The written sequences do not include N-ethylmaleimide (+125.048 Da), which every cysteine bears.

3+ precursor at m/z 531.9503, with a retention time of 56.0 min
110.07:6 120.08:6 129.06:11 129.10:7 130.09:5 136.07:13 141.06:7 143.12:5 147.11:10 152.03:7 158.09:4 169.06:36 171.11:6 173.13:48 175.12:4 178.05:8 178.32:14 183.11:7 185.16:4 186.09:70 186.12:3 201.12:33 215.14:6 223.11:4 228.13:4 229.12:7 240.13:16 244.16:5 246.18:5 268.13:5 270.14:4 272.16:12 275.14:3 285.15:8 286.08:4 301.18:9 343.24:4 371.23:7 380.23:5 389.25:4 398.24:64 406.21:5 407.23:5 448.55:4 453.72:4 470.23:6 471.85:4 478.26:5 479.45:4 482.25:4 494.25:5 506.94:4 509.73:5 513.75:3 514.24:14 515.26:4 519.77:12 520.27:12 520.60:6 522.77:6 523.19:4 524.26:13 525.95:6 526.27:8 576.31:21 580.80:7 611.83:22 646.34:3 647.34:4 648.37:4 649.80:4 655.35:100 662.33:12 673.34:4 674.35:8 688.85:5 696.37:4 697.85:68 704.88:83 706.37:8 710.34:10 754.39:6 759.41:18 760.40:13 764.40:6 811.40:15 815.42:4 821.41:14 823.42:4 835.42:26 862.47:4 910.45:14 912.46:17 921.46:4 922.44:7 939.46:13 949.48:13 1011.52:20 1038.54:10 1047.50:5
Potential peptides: {"GQVSALVQHFEPPGK": 0.99}
Modifications: none
Chemical formula: C72H112N20O21
Theoretical neutral mass: 1592.8311 Da
Error: -1.3 ppm
Matched intensity: 51%
Backbone bonds with an ion: 11 of 14
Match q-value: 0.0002
Measured neutral mass: 1592.829 Da
Peaks accounted for: y1 at 147.11 | y3 at 301.18 | y4 at 398.24 | y6 at 674.35 | y7 at 811.40 | y7^2 at 406.21 | y8 at 939.46 | y8^2 at 470.23 | y9 at 1038.54 | y9^2 at 519.77 | y10^2 at 576.31 | y11^2 at 611.83 | y12^2 at 655.35 | y13^2 at 704.88 | b2 at 186.09 | b3 at 285.15 | b12^2 at 647.34 | y1-H2O at 129.10 | y1-NH3 at 130.09 | y2-H2O at 186.12 | y8-H2O at 921.46 | y8-NH3 at 922.44 | y12-H2O^2 at 646.34 | y13-NH3^2 at 696.37 | y14-NH3^2 at 760.40 | b2-NH3 at 169.06 | b3-NH3 at 268.13 | a2 at 158.09 | precursor-H2O^3 at 525.95 | precursor-NH3^3 at 526.27 | int QV at 228.13 | int SAL at 272.16 | int VSAL at 371.23 | immonium H at 110.07 | immonium F at 120.08 | y9^2 13C at 520.27

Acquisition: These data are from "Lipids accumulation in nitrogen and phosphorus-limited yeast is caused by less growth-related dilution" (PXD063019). Species listed for the study: Yarrowia lipolytica and Rhodotorula toruloides. Conditions of this sample: strain: IFO0880; material: cells; method: label-free data-dependent acquisition, Orbitrap Fusion Lumos. Proteins were cut into peptides with trypsin. Fragmentation used: HCD.